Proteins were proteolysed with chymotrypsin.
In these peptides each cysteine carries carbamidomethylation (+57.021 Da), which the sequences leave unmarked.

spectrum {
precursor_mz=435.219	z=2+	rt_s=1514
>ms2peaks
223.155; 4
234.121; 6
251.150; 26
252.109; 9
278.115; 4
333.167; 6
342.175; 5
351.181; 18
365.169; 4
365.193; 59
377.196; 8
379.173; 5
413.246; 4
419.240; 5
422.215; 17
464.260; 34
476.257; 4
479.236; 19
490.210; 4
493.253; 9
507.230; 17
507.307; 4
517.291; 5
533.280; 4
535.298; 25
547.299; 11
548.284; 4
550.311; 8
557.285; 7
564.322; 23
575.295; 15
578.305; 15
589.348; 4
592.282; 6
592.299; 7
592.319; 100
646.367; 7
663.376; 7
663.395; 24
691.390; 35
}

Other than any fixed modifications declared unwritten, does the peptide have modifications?
None to report.

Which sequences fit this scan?
* IHNVAGVC | 99%

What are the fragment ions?
278.115 y_2 | 251.150 b_2 | 365.193 b_3 | 464.260 b_4 | 535.298 b_5 | 592.319 b_6 | 691.390 b_7 | 517.291 b_5-H2O | 575.295 b_6-NH3 | 223.155 a_2 | 507.307 a_5 | 564.322 a_6 | 663.395 a_7 | 252.109 HN internal | 342.175 NVAG internal | 422.215 HNVA internal

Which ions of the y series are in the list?
y2.

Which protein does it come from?
Shaggy-related protein kinase eta (ASK7, Q39011), residues 155 to 162 (shared; other genes: 3).

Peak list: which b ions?
b2, b3, b4, b5, b6 and b7.